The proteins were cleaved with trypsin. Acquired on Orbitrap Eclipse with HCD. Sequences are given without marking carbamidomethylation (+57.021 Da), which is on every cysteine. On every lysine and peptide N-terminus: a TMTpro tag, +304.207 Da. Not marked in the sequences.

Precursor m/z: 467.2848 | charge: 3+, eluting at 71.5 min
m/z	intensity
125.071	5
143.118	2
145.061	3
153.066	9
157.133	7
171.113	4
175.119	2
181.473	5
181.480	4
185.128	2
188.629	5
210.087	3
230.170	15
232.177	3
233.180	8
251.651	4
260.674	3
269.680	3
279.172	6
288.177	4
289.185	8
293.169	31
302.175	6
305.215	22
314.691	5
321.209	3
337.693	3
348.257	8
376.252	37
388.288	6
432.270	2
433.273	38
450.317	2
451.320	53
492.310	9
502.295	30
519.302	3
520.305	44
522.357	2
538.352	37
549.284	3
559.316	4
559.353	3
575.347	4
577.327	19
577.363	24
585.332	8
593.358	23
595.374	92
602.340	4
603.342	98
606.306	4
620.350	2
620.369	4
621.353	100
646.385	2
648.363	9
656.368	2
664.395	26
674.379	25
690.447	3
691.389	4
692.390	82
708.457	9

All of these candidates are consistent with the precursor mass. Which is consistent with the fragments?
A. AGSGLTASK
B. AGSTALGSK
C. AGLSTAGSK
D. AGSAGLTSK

B, peptide AGSTALGSK. The b and y ion matches total 7 for A, 10 for B, 6 for C and 7 for D.

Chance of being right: 0.99
Peaks accounted for: 451.320 -> y1; 538.352 -> y2; 269.680 -> y2(2+); 595.374 -> y3; 708.457 -> y4; 376.252 -> b1; 433.273 -> b2; 520.305 -> b3; 621.353 -> b4; 692.390 -> b5; 260.674 -> y2-18(2+); 577.363 -> y3-18; 289.185 -> y3-18(2+); 690.447 -> y4-18; 502.295 -> b3-18; 603.342 -> b4-18; 674.379 -> b5-18; 348.257 -> a1; 492.310 -> a3; 593.358 -> a4; 664.395 -> a5; 143.118 -> int. LG-28; 145.061 -> int. GS; 157.133 -> int. AL-28; 171.113 -> int. LG; 185.128 -> int. AL; 305.215 -> intact tag